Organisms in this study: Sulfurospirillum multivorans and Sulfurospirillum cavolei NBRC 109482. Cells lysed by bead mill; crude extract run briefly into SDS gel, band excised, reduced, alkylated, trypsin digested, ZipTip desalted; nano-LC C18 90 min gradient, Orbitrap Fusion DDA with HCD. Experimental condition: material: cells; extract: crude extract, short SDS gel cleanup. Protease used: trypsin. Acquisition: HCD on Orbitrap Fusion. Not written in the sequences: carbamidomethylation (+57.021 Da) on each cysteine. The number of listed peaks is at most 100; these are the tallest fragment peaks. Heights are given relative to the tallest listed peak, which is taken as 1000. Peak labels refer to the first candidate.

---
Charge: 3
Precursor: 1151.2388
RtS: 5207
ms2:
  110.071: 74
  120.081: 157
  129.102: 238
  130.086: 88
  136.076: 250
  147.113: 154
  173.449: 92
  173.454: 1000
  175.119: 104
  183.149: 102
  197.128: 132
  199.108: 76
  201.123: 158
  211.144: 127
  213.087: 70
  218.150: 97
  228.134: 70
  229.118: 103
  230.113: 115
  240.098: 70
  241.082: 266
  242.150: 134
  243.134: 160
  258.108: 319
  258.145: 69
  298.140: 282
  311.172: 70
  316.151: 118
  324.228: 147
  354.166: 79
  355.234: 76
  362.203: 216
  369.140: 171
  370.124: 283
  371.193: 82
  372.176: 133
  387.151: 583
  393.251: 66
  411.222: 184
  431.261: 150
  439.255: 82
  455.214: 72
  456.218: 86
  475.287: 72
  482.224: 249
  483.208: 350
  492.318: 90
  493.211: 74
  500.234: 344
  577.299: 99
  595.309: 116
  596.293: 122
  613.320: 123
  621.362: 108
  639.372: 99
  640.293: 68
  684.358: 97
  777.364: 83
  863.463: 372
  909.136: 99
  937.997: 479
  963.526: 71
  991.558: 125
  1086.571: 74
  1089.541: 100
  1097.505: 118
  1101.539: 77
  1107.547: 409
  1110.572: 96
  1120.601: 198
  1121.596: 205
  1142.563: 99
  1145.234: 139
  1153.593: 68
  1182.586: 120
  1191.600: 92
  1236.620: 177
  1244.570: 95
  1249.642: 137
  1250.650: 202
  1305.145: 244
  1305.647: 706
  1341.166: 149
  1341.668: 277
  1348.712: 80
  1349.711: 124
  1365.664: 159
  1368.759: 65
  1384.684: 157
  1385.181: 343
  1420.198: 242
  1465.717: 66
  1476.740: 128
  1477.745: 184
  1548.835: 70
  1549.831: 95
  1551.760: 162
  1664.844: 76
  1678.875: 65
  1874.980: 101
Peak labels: none made
Hits: none found
Neutral mass: 3450.695 Da